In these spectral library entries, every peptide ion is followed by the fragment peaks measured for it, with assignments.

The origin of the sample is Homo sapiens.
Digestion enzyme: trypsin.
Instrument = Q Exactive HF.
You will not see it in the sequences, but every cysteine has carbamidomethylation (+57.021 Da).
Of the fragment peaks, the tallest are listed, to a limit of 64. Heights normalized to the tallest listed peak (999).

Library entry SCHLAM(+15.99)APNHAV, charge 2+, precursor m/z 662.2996
110.072 999 immonium H
112.621 33
126.055 43
127.087 54
129.066 36
129.103 146
138.067 44
155.082 53
175.119 34
196.935 162
209.103 53 int HA
223.156 53 int HL-CO
226.119 41
235.120 39
251.151 200 int HL
269.475 34
276.110 215
294.120 121
326.182 149 y(3)
367.121 51 b(3)-H2O
385.130 525 b(3)
386.241 57
387.092 38
420.199 75 int APNH
430.714 55
470.217 109 a(4)
498.214 153 b(4)
537.279 167 y(5)
538.771 73 y(10)^2
540.263 56
554.246 68
568.741 49
569.254 127 b(5)
610.279 48
696.401 51
716.284 53 b(6)
723.325 57 b(7)-CH4SO
762.386 68 y(8)-CH4SO
787.322 179 b(7)
826.389 159 y(8)
875.475 47 y(9)-CH4SO
934.413 49
935.535 44
939.473 116 y(9)
998.420 145 b(9)
Assignment confidence: 0.99

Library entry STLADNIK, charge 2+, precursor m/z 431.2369
110.072 41
115.087 31
116.071 906
120.081 30
129.102 329 y(1)-H2O
130.086 101 y(1)-NH3
136.076 40
141.066 43
141.102 53
143.082 589
143.118 297
147.113 246 y(1)
157.134 74 int LA-CO
161.092 683 a(2)
169.134 46
171.077 177 b(2)-H2O
171.113 35
179.048 54
183.113 43
185.129 89 int LA
187.072 65 int AD
187.144 310 int TL-CO
189.087 413 b(2)
196.733 28
197.128 118 int TL-H2O
200.139 89 int NI-CO
215.139 69 int TL
228.134 37 int NI
230.077 184 int DN
254.186 35
256.166 60
260.197 257 y(2)
273.120 36
284.161 145 b(3)-H2O
299.208 82
300.156 55 int LAD
301.114 398 int ADN
315.167 39
339.184 55
343.162 65 int DNI
351.167 32
357.213 79 y(3)-NH3
359.157 27
369.177 94
374.240 255 y(3)
386.203 190
397.172 31
414.198 334 int LADN
422.234 31 precursor-H2O^2
472.238 61 y(4)-NH3
479.261 49
482.259 95
489.267 344 y(4)
499.287 140
510.258 37
527.283 105
542.295 37 y(5)-H2O
543.275 63 y(5)-NH3
560.304 999 y(5)
580.308 59
673.388 764 y(6)
677.364 34
774.434 31 y(7)
784.423 37
Assignment confidence: 0.99